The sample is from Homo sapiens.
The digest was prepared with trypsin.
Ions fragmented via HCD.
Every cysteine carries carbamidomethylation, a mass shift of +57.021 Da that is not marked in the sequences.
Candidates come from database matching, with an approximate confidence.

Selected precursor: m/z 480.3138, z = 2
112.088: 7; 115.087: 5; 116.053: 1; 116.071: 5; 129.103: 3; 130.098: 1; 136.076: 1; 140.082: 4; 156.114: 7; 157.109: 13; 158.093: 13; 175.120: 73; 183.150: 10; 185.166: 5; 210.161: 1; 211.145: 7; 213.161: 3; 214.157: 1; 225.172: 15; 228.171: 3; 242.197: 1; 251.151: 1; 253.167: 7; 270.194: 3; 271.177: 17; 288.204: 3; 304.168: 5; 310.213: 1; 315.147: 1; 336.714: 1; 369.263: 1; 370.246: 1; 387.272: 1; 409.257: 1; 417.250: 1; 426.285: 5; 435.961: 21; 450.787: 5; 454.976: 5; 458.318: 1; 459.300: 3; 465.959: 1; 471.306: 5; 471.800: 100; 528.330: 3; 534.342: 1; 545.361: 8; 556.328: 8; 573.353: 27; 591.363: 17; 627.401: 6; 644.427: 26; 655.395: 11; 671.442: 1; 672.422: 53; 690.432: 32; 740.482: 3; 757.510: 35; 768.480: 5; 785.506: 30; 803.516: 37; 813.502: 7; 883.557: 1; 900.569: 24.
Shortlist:
  RLVGFVIR	80%
  RLVGFVLR	20%
These differ only by I and L, which have the same mass.
Explained peaks (best match): {"175.12": "y(1)", "288.20": "y(2)", "387.27": "y(3)", "534.34": "y(4)", "591.36": "y(5)", "690.43": "y(6)", "803.52": "y(7)", "270.19": "b(2)", "369.26": "b(3)", "426.29": "b(4)", "573.35": "b(5)", "672.42": "b(6)", "336.71": "b(6)^2", "785.51": "b(7)", "157.11": "y(1)-H2O", "158.09": "y(1)-NH3", "271.18": "y(2)-NH3", "370.25": "y(3)-NH3", "253.17": "b(2)-NH3", "409.26": "b(4)-NH3", "556.33": "b(5)-NH3", "655.40": "b(6)-NH3", "768.48": "b(7)-NH3", "242.20": "a(2)", "545.36": "a(5)", "644.43": "a(6)", "757.51": "a(7)", "471.31": "parent-H2O^2", "471.80": "parent-NH3^2", "185.17": "int LV-CO", "213.16": "int LV", "304.17": "int VGF", "417.25": "int LVGF", "112.09": "imm R-NH3"}